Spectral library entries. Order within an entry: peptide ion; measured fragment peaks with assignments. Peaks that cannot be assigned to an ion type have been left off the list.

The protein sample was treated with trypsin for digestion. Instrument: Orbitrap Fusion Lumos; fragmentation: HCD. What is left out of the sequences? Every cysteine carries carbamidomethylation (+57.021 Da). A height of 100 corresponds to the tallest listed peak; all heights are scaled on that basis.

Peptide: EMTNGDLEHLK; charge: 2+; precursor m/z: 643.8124
102.06|13 <a1+>, 110.07|15 <imm H>, 129.10|20 <y1-H2O+>
130.09|19 <y1-NH3+>, 147.11|35 <y1+>, 201.13|20 <int DL-CO>
215.14|28 <int LE-CO>, 216.10|17 <int TN>, 223.16|11 <int HL-CO>
229.12|17 <int DL>, 233.10|91 <a2+>, 243.08|17 <b2-H2O+>
243.14|25 <int LE>, 251.15|21 <int HL>, 260.20|35 <y2+>
261.09|32 <b2+>, 267.11|16 <int EH>, 344.13|23 <b3-H2O+>
380.20|14 <int LEH>, 397.26|63 <y3+>, 505.26|14 <y9-NH3++>
513.77|11 <y9++>, 526.30|28 <y4+>, 634.81|17 <precursor-H2O++>
639.38|58 <y5+>, 754.41|29 <y6+>, 811.44|100 <y7+>
908.46|34 <y8-NH3+>, 925.48|70 <y8+>, 1009.51|13 <y9-NH3+>
1026.53|96 <y9+>
Confidence: near certain